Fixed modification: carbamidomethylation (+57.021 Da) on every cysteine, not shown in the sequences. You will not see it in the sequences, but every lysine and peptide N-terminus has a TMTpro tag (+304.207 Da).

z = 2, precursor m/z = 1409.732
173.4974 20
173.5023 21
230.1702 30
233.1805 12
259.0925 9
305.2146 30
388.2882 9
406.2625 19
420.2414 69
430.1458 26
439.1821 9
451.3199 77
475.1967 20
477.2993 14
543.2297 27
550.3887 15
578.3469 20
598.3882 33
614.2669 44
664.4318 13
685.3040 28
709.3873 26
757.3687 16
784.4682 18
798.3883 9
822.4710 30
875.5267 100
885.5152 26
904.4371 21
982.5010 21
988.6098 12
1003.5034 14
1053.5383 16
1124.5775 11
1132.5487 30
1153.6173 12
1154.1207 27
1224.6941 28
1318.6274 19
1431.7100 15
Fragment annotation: 451.3199 -> y1, 598.3882 -> y2, 822.4710 -> b5, 305.2146 -> intact tag, 1224.6941 -> y7, 885.5152 -> y4, 709.3873 -> b4, 982.5010 -> b6, 578.3469 -> b3, 406.2625 -> b1, 784.4682 -> y3, 1053.5383 -> b7, 477.2993 -> b2, 1124.5775 -> b8, 439.1821 -> internal PDPE
ID: TATMLCAASGNPDPEITWFK
ID confidence: very likely, 90%
Calculated mass: 2817.4327 Da | Explained intensity: 38% | Bond coverage: 13 of 19 | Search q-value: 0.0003 | Neutral mass: 2817.449 Da

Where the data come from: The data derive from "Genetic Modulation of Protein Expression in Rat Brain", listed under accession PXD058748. The analysed material came from Rattus norvegicus. Recorded for this sample: material: whole brain. The proteins were cleaved with trypsin. Spectra were acquired by HCD fragmentation; the instrument was Orbitrap Fusion.